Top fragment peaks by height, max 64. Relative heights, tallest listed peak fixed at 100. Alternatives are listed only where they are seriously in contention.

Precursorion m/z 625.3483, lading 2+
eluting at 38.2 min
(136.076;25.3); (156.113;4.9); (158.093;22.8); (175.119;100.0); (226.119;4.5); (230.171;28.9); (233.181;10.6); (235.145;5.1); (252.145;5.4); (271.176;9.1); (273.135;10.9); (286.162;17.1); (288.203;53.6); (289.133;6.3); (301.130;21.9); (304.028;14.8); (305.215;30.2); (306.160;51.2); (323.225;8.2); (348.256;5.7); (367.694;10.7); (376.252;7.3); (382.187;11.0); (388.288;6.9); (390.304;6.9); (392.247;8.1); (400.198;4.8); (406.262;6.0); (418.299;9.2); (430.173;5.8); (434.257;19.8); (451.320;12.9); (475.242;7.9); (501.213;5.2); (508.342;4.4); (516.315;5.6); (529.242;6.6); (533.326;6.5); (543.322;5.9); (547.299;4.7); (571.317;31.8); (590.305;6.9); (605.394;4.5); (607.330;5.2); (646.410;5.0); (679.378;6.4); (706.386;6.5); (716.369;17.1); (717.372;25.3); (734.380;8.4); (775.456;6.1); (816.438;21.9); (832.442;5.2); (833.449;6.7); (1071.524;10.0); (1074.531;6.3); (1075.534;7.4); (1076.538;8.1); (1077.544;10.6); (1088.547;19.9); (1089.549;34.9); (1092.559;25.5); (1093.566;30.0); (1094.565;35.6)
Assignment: [TMTpro]-EHYVELR
Est. probability: 99%
Molecular formula: C50[13C]7H89N13[15N]2O16
Theoretical neutral mass: 1248.6787 Da
Backbone bonds with an ion: 6 of 6
Source protein: Nucleoside diphosphate kinase (Nme3, A6HCY6)
Organism: Rattus norvegicus
Ions assigned: 136.076 (Imm-Y), 158.093 (y(1)-NH3), 175.119 (y(1)), 271.176 (y(2)-NH3), 288.203 (y(2)), 305.215 (tag ion), 400.198 (int(HYV)), 406.262 (a(1)), 434.257 (b(1)), 516.315 (y(4)), 529.242 (int(HYVE)), 543.322 (a(2)), 571.317 (b(2)), 679.378 (y(5)), 706.386 (a(3)), 716.369 (b(3)-H2O), 734.380 (b(3)), 816.438 (y(6)), 833.449 (b(4))

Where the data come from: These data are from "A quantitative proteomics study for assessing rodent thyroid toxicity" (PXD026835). Sample origin: Rattus norvegicus. Sample details: strain: Wistar (RjHan:WI), male; material: liver; fraction: 1. The sample was digested using trypsin. Recorded with HCD fragmentation (instrument: Q Exactive HF).